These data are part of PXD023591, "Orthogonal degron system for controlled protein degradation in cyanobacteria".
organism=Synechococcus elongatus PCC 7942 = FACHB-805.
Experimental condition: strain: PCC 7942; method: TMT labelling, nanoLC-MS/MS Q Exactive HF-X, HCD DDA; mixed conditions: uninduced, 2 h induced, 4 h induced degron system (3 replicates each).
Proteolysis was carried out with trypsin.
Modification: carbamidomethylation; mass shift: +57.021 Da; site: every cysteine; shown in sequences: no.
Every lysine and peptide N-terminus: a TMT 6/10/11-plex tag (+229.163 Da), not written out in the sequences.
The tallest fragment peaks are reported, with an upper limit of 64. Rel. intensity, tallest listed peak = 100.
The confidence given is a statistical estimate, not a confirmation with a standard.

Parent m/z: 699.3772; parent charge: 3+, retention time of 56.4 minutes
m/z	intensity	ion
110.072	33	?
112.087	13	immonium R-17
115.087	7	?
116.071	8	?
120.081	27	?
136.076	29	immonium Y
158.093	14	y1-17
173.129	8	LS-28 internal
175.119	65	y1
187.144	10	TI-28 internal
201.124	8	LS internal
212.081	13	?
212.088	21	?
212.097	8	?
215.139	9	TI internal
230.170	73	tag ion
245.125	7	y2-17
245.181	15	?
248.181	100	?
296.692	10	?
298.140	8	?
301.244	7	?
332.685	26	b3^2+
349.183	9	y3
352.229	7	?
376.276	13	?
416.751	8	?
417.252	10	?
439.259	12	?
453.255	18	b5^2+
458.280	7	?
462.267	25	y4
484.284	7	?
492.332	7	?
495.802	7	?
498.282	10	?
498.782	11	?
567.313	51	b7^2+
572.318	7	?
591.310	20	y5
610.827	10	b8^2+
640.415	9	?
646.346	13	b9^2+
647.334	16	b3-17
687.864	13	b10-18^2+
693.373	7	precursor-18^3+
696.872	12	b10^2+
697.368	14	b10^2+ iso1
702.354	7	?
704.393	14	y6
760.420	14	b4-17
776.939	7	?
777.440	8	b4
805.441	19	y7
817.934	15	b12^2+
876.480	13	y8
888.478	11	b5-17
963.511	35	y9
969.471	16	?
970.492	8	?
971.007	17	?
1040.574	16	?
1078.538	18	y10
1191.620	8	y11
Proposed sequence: YRDLQLDSATIELSSR - 0.99
PTMs: only the fixed ones
Calculated monoisotopic mass: 2095.1112 Da
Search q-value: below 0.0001
Species: Synechococcus elongatus